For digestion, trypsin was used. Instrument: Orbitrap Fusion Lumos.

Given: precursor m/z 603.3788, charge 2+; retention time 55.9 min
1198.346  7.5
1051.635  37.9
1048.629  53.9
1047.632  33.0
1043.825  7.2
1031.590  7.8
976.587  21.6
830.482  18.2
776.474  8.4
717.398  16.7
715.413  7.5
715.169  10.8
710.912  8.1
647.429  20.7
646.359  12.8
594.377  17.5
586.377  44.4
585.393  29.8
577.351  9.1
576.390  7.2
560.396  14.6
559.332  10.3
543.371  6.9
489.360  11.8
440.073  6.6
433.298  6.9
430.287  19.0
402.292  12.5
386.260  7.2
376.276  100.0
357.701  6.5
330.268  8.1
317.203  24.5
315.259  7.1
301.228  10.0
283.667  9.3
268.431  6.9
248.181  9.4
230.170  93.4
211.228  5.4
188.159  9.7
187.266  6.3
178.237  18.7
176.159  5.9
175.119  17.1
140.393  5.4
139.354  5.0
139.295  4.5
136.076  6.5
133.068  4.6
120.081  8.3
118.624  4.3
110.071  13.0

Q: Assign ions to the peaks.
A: 376.276 (y(1) +K(+229.16)); 489.360 (y(2) +L); 560.396 (y(3) +A); 647.429 (y(4) +S); 776.474 (y(5) +E); 317.203 (b(1) +(+229.16)-S); 430.287 (b(2) +L); 559.332 (b(3) +E); 646.359 (b(4) +S); 717.398 (b(5) +A); 830.482 (b(6) +L); 543.371 (y(3)-NH3); 402.292 (a(2)); 594.377 (precursor-H2O++); 230.170 (tag ion)

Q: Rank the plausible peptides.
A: (+229.16)-SLESALK(+229.16) (confidence 99%)

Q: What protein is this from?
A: Actin-related protein 2/3 complex subunit (ARPC1B, A0ABI7WC40), residues 345 to 351.

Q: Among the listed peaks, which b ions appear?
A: b1, b2, b3, b4, b5 and b6.

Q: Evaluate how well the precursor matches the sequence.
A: The theoretical value, m/z 603.3789, yields a relative error of -0.2 ppm.